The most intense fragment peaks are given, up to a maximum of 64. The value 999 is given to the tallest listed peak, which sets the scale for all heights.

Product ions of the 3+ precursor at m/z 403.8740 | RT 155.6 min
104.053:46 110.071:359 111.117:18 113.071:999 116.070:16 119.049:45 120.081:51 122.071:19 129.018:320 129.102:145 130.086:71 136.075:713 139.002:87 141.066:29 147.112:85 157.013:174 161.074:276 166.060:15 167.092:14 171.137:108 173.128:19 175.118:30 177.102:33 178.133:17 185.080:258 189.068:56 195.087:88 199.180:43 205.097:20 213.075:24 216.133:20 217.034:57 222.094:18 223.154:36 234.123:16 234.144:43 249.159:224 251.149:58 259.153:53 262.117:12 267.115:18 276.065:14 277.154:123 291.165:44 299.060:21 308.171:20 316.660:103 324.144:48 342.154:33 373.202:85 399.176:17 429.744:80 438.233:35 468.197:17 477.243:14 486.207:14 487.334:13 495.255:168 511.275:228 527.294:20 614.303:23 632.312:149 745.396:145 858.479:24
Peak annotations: {"imm(Y)": 136.075, "imm(H)": 110.071, "a2": 161.074, "y9++": 511.275, "internal YL-CO": 249.159, "y5": 495.255, "y6": 632.312, "y7": 745.396, "y1-H2O": 129.102, "internal YL": 277.154, "y6++": 316.660, "internal HG": 195.087, "y7++": 373.202, "y1": 147.112, "y8++": 429.744, "y1-NH3": 130.086, "internal LH": 251.149, "b2": 189.068, "imm(F)": 120.081, "imm(M)": 104.053, "y3": 291.165, "y2": 234.144, "internal LH-CO": 223.154, "y4": 438.233, "internal GF-CO": 177.102, "internal HGF": 342.154, "y8": 858.479, "y6-H2O": 614.303, "internal LHG": 308.171, "internal YLLH": 527.294, "y2-H2O": 216.133, "internal GF": 205.097, "internal HGFG": 399.176, "internal HG-CO": 167.092, "y5-H2O": 477.243, "internal GFG": 262.117}
Call: GMYLLHGFGSK - very high
Molecular formula: C56H84N14O14S
Theoretical neutral mass: 1208.6012 Da
Mass error: -0.9 ppm
Share of listed intensity explained: 59%
Backbone bonds with an ion: 9 of 10
Protein match: Choline O-acetyltransferase (bma-cha-1, A0A0H5SEW5)
Position in protein: 326-336
Observed mass: 1208.600 Da
Order not shown by the fragments: G1-M2

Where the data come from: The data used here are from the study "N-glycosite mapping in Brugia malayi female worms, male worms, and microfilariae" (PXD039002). The sample was sourced from Brugia malayi. Conditions of this sample: material: whole worms; time: adult male; treatment: PNGase F deglycosylation in 18O water; extract: total tryptic peptides (no enrichment). Protein digestion was performed with trypsin. Spectrometer: Q Exactive.